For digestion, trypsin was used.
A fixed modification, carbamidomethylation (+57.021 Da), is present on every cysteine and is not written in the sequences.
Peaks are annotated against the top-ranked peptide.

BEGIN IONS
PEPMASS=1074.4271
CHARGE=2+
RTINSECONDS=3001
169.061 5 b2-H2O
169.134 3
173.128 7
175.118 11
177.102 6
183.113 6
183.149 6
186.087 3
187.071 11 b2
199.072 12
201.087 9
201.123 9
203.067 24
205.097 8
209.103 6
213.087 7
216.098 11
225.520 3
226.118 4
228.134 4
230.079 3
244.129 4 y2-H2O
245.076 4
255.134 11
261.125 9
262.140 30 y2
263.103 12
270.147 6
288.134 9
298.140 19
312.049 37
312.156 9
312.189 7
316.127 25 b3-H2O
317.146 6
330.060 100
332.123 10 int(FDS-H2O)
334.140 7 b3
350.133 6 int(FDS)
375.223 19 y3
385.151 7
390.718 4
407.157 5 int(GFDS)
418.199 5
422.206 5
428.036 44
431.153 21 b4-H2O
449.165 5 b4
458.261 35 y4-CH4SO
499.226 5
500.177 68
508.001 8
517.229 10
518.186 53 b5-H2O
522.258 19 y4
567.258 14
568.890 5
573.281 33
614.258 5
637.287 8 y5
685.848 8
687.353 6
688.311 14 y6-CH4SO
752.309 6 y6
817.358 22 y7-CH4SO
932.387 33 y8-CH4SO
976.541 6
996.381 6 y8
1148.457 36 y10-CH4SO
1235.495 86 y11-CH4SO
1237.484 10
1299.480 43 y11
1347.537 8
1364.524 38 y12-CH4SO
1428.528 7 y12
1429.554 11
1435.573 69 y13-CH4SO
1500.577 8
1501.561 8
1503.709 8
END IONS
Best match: EGFDSLAESSEDEDDM(+15.99)LDK (0.99)
Chemical formula: C86H130N20O42S; Theoretical neutral mass: 2146.8372 Da; Error: +1.1 ppm; Matched intensity: 49%; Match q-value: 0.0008; Neutral mass: 2146.840 Da